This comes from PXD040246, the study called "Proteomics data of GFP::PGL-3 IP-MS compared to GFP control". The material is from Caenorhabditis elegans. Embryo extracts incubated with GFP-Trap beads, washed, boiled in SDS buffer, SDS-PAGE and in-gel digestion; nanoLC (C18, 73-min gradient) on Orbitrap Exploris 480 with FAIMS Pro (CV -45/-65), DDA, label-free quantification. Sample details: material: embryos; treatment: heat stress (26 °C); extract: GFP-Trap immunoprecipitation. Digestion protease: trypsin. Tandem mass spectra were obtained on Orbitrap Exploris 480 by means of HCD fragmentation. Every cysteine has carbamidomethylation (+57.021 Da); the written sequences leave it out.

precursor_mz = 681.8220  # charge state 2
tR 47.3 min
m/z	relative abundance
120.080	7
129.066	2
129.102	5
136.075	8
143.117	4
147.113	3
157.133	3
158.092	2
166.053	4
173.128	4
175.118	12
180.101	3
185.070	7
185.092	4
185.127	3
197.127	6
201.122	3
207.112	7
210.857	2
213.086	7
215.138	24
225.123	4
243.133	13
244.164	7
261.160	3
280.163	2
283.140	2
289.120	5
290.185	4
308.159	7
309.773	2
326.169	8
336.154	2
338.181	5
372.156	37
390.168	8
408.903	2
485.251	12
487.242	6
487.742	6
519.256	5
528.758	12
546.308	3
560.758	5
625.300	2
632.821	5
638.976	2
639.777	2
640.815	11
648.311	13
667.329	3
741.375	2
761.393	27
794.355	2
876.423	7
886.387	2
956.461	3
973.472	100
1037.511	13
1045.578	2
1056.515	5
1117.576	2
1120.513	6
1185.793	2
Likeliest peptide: EIM(+15.99)PDLYFYR
Posterior probability: 99%
Molecular formula: C64H91N13O18S | Monoisotopic mass: 1361.6326 Da | Precursor mass error: -2.3 ppm | Intensity explained: 69% | Backbone bonds with an ion: 8 of 9 | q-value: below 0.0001 | Residues whose order the peaks leave open: E1-I2
Peak labels: 120.080 is imm. F, 136.075 is imm. Y, 158.092 is y1-NH3, 175.118 is y1, 185.092 is int. PD-CO, 213.086 is int. PD, 215.138 is a2, 225.123 is b2-H2O, 243.133 is b2, 326.169 is b3-CH4SO, 338.181 is y2, 372.156 is b3-H2O, 390.168 is b3, 485.251 is y3, 487.242 is y7(2+), 487.742 is y7(2+) iso1, 528.758 is y8-CH4SO(2+), 560.758 is y8(2+), 648.311 is y4, 761.393 is y5, 876.423 is y6, 956.461 is y7-NH3, 973.472 is y7, 1056.515 is y8-CH4SO, 1120.513 is y8